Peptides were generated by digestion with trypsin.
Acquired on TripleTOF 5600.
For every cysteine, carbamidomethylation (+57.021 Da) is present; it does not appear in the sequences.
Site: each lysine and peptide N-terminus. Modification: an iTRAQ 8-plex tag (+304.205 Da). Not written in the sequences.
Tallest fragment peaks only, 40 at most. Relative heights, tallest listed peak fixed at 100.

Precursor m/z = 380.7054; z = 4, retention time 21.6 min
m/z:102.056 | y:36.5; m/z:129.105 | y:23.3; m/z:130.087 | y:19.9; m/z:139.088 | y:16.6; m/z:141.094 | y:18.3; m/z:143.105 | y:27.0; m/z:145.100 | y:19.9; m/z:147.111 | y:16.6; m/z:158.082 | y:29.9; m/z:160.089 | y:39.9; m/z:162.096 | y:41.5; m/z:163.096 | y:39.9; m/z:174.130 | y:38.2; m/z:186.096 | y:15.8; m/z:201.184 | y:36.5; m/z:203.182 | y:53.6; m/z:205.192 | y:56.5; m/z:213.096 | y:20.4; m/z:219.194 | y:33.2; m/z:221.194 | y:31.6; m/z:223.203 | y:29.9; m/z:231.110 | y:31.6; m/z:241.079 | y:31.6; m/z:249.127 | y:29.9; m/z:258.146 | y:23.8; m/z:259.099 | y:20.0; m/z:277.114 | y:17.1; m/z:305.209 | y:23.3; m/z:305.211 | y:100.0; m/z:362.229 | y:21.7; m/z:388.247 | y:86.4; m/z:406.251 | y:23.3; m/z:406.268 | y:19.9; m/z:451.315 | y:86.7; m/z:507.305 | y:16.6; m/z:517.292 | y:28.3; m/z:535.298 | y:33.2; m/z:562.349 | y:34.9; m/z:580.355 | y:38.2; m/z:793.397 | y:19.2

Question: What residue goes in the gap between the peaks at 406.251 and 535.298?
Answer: Gap: 129.047 | Match: glutamate (E) | Residue mass: 129.043

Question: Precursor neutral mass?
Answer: Multiplying (m/z − 1.00728) by 4 gives a neutral mass of 1518.792 Da.

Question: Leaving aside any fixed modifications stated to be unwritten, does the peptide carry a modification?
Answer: The answer is no.

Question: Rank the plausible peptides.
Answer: TEEEFEK
Certainty: 0.99

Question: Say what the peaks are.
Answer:
- 102.056: E immonium
- 305.211: tag ion
- 406.251: b1
- 451.315: y1
- 507.305: a2
- 517.292: b2-18
- 535.298: b2
- 562.349: y2-18
- 580.355: y2
- 793.397: b4

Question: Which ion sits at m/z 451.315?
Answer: That's y1 at m/z 451.315, in other words the last residue (K), charge 1+.